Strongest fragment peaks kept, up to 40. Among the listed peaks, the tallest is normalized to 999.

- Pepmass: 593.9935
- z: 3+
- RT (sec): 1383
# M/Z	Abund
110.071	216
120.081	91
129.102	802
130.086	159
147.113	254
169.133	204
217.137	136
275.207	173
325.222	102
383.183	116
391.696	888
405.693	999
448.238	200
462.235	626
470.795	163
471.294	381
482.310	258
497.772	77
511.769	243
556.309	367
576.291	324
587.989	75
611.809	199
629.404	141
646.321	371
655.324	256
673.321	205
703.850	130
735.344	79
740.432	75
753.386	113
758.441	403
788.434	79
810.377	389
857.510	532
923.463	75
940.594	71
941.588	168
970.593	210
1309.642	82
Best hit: SRWGWHLVEASPVKK
Estimated probability: 75%
Could also be: SRWGWHIVEASPVKK - 20%
I/L variants: identical fragment masses.
Measured neutral mass: 1778.959 Da
Peak annotations (first sequence): y1 (147.113), y2 (275.207), y6 (629.404), y7 (758.441), y8 (857.510), y9 (970.593), b5 (673.321), b6 (810.377), b6^2+ (405.693), b7 (923.463), b7^2+ (462.235), b8^2+ (511.769), b9^2+ (576.291), b10^2+ (611.809), b11 (1309.642), b11^2+ (655.324), b12^2+ (703.850), b13^2+ (753.386), y1-H2O (129.102), y1-NH3 (130.086), y7-H2O (740.432), b11-H2O^2+ (646.321), parent-H2O^3+ (587.989), int. PVK (325.222), immonium H (110.071)

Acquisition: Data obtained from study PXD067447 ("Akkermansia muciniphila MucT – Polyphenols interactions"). The material is from Akkermansia muciniphila ATCC BAA-835. Proteins were digested with trypsin. The instrument in this experiment was Orbitrap Exploris 480; ions were fragmented by HCD.